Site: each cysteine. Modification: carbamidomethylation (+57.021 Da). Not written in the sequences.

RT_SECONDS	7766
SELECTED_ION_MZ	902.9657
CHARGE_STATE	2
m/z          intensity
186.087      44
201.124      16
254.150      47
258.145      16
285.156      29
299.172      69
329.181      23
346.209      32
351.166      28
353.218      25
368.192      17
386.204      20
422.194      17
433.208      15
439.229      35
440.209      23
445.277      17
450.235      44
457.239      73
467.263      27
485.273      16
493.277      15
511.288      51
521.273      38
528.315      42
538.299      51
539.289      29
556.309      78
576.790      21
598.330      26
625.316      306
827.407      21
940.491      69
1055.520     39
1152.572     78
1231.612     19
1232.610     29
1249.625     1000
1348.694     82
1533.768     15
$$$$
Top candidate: ASLGQVPPDLSSMYLAR
Probability correct: 0.99
Alternative assignments: -
Modifications: none | Formula: C79H129N21O25S | Theoretical neutral mass: 1803.9189 Da | Bonds covered: 8 of 16 | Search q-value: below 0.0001 | Protein match: Cytochrome c (cyc, O66458) | Position in protein: 134-150 | Species: Aquifex aeolicus
Matched peaks: 186.087 -> internal GQ, 201.124 -> internal SL, 254.150 -> b3-H2O, 258.145 -> internal SLG, 285.156 -> internal GQV, 299.172 -> internal LGQ, 329.181 -> b4, 386.204 -> internal SLGQ, 439.229 -> b5-H2O, 440.209 -> b5-NH3, 457.239 -> b5, 528.315 -> a6, 538.299 -> b6-H2O, 556.309 -> b6, 576.790 -> y10++, 625.316 -> y11++, 827.407 -> y7, 940.491 -> y8, 1055.520 -> y9, 1231.612 -> y11-H2O, 1232.610 -> y11-H2O isotope, 1249.625 -> y11, 1348.694 -> y12, 1533.768 -> y14

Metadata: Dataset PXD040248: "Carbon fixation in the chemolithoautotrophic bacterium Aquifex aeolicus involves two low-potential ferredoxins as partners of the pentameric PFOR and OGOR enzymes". The material is from Aquifex aeolicus. Conditions of this sample: strain: VF5; material: cells; medium: SME mineral medium with thiosulfate under H2/CO2; time: late exponential phase; extract: total protein extract (5% SDS), S-Trap digestion. Digestion was done with trypsin. Spectra were recorded on Q Exactive using HCD fragmentation.